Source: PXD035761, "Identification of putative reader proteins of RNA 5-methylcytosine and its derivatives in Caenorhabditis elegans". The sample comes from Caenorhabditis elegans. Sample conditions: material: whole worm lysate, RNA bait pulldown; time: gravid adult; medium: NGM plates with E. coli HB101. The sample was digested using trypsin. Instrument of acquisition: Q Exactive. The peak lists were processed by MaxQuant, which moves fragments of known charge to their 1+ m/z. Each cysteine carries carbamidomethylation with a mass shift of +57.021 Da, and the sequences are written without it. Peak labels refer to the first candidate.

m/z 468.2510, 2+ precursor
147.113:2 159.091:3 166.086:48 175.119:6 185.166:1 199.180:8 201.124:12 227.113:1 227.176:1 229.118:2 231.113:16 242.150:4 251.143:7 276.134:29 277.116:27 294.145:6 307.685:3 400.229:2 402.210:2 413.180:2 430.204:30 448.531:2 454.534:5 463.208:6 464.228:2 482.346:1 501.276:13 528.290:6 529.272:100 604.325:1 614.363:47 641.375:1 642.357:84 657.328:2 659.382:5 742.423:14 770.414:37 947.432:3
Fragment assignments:
* 166.09 = y(1) +F
* 294.15 = y(2) +Q
* 430.20 = b(4)
* 529.27 = b(5) +V
* 642.36 = b(6) +I
* 770.41 = b(7) +Q
* 276.13 = y(2)-H2O
* 277.12 = y(2)-NH3
* 227.11 = b(2)-NH3
* 413.18 = b(4)-NH3
* 402.21 = a(4)
* 501.28 = a(5)
* 614.36 = a(6)
* 742.42 = a(7)
* 201.12 = internal-Q(+0.98)V-CO
* 229.12 = internal-Q(+0.98)V
* 242.15 = internal-IQ
Rank 1: SRGQ(+0.98)VIQF
Est. probability: 0.95
Calculated monoisotopic mass: 934.4872 Da
Error: +0.2 ppm
Bond coverage: 4 of 7
Organism: Caenorhabditis elegans
Observed mass: 934.487 Da
Order not fixed by the main ion series: S1-Q4